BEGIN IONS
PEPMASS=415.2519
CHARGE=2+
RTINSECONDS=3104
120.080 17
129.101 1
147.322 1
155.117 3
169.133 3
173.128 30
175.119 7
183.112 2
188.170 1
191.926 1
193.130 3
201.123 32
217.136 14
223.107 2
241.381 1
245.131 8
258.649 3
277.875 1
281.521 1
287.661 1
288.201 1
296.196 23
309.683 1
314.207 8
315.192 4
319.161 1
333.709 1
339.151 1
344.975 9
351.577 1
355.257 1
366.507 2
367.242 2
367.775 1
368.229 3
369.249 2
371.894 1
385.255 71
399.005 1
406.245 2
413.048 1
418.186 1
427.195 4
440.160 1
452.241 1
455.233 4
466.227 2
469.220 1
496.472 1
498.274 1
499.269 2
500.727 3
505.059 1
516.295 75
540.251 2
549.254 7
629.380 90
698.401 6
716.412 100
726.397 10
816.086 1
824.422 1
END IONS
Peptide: LSIMPIR
Probability: 0.99
PTMs: none | Formula: C37H68N10O9S | Calculated mass: 828.4891 Da | Error: +0.1 ppm
Annotated peaks:
| m/z | ion |
|---|---|
| 173.128 | a2 |
| 175.119 | y1 |
| 183.112 | b2-18 |
| 201.123 | b2 |
| 217.136 | int. IM-28 |
| 245.131 | int. IM |
| 258.649 | y4^2+ |
| 288.201 | y2 |
| 296.196 | b3-18 |
| 314.207 | b3 |
| 315.192 | y5^2+ |
| 367.242 | y3-18 |
| 368.229 | y3-17 |
| 385.255 | y3 |
| 406.245 | prec-18^2+ |
| 499.269 | y4-17 |
| 516.295 | y4 |
| 629.380 | y5 |
| 698.401 | y6-18 |
| 716.412 | y6 |

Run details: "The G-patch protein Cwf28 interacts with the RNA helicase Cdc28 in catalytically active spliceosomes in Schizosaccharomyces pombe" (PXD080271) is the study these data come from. The biological material was derived from Schizosaccharomyces pombe. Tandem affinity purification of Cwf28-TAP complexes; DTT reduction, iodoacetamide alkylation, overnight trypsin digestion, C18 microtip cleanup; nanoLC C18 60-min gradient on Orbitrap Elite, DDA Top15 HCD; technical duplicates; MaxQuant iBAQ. Recorded for this sample: strain: h- cwf28-TAP::KanMX4; genotype: Cwf28 C-terminally TAP-tagged; material: tandem affinity purification eluate from cells; treatment: bait: Cwf28-TAP; medium: YE + 5S, 32 °C; extract: tandem affinity purification, tryptic digest. Digestion: trypsin. Spectra were acquired by HCD fragmentation; the instrument was LTQ Orbitrap Elite.